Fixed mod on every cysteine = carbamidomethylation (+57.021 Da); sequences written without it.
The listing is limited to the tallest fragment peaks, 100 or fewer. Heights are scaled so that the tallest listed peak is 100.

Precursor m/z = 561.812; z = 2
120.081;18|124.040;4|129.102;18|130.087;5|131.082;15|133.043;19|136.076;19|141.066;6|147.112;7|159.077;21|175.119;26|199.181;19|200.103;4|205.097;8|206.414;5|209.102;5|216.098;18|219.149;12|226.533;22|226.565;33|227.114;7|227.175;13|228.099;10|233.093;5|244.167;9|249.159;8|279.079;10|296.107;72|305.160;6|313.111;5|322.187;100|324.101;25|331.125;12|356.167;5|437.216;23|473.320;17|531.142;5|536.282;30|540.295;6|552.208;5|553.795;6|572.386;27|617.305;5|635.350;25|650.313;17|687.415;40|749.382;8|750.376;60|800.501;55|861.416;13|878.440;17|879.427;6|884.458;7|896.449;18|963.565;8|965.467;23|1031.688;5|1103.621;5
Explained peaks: 120.081 -> immonium F, 129.102 -> y_1-H2O, 130.087 -> y_1-NH3, 147.112 -> y_1, 199.181 -> a_2, 227.175 -> b_2, 473.320 -> b_4, 650.313 -> y_7, 749.382 -> y_8, 878.440 -> y_9-H2O, 879.427 -> y_9-NH3, 896.449 -> y_9
Candidate sequences:
1) IIFVSSGSANK | good, 90%
Modifications: none
Formula: C50H83N13O16
Monoisotopic mass: 1121.6081 Da
Share of listed intensity explained: 16%
Bond coverage: 4 of 10
Stretches of unproven order: S5-N10
Probable second peptide in the scan: GTSQDVVDFR, 2+, precursor 562.27. Ions: 159.077 -> b_2, 175.119 -> y_1, 322.187 -> y_2, 437.216 -> y_3, 536.282 -> y_4, 635.350 -> y_5, 750.376 -> y_6, 965.467 -> y_8

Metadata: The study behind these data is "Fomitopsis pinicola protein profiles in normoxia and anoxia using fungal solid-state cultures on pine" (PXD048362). organism=Fomitopsis pinicola. Enzymatic digestion was performed using trypsin. Data acquired on Orbitrap Exploris 480.